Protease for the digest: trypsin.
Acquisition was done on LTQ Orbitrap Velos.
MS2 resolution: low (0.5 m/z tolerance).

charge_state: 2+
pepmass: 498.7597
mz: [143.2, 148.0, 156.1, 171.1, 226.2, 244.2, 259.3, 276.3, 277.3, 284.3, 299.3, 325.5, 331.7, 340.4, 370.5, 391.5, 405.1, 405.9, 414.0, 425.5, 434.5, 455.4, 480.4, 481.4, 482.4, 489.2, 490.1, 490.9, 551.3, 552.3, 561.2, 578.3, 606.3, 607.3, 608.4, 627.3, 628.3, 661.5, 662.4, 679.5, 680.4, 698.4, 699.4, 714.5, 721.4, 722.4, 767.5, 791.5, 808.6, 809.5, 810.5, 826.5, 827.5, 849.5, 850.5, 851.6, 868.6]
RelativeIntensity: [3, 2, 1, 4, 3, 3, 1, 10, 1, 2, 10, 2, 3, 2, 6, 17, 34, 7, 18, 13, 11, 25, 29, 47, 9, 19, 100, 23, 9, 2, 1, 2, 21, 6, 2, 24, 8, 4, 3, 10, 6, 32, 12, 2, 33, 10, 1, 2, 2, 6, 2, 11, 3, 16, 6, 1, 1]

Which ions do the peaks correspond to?
276.3 y2
627.3 y5
698.4 y6
826.5 y7
414.0 y7 2+
171.1 b2
299.3 b3
606.3 b6
721.4 b7
849.5 b8
425.5 b8 2+
808.6 y7-H2O
809.5 y7-NH3
143.2 a2
490.1 p-H2O 2+
607.3 b6 isotope
628.3 y5 isotope
699.4 y6 isotope
722.4 b7 isotope
810.5 y7-NH3 isotope
827.5 y7 isotope
850.5 b8 isotope

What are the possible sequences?
GLQAHVDKE - near certain

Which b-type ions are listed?
b2, b3, b6, b7 and b8.

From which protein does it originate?
Large ribosomal subunit protein uL10 (rplJ, P23350), residues 165 to 173.

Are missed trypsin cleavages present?
missed=1; after K8.